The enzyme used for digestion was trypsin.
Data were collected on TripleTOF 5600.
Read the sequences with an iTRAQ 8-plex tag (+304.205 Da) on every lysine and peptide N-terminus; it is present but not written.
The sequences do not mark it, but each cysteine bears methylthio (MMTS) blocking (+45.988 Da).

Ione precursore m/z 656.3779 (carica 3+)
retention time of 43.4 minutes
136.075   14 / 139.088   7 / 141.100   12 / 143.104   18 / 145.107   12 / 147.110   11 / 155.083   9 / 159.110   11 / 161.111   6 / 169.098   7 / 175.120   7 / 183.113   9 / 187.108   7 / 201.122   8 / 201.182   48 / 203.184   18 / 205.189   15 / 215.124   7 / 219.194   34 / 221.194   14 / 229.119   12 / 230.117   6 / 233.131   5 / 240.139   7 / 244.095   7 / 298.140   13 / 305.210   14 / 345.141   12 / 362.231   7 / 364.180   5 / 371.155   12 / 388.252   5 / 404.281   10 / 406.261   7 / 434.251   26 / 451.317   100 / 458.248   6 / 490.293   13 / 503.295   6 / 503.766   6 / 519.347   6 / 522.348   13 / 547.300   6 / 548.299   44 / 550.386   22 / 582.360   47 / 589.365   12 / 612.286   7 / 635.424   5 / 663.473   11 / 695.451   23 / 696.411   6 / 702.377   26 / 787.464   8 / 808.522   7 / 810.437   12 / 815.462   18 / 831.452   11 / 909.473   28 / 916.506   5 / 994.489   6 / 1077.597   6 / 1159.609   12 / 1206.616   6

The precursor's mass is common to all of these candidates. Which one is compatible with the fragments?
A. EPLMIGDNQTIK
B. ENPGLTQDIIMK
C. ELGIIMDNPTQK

Option B. How many b and y ions does each candidate match? 2 for A, 10 for B and 2 for C.

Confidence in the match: near certain
Labelled peaks: 345.141 (TQD internal); 406.261 (a1); 434.251 (b1); 451.317 (y1); 548.299 (b2); 582.360 (y2); 695.451 (y3); 702.377 (b4); 787.464 (a5); 808.522 (y4); 815.462 (b5); 916.506 (b6); 1159.609 (b8)